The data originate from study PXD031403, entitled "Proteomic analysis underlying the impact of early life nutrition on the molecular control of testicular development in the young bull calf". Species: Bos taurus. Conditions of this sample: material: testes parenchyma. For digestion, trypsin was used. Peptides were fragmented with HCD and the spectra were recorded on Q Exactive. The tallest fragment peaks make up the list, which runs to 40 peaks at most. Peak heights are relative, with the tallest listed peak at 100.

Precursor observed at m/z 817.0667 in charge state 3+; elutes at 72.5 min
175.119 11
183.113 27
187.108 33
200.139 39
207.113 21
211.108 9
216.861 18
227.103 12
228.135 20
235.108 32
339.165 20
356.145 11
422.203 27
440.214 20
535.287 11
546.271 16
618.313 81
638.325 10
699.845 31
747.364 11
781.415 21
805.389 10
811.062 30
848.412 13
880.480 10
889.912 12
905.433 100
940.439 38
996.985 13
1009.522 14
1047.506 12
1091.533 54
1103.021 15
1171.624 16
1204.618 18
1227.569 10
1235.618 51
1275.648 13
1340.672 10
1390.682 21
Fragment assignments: 175.119: y1 +R | 747.364: y6 | 848.412: y7 +T | 905.433: y8 +G | 1091.533: y9 +K[Carboxymethyl] | 546.271: y9 2+ | 1204.618: y10 +L | 1275.648: y11 +A | 638.325: y11 2+ | 1390.682: y12 +D | 889.912: y15 2+ +C[Carbamidomethyl]EV | 940.439: y16 2+ +T | 996.985: y17 2+ +L | 1047.506: y18 2+ +T | 228.135: b2 +QV | 1103.021: y19-NH3 2+ | 211.108: b2-NH3 | 339.165: b3-NH3 | 440.214: b4-NH3 | 1227.569: b11-H2O | 200.139: a2 | 811.062: precursor-H2O 3+
Rank 1: QVQTLTC[Carbamidomethyl]EVDALK[Carboxymethyl]GTNESLER
Estimated probability: 0.75
Close rivals: anything else (confidence 0.25)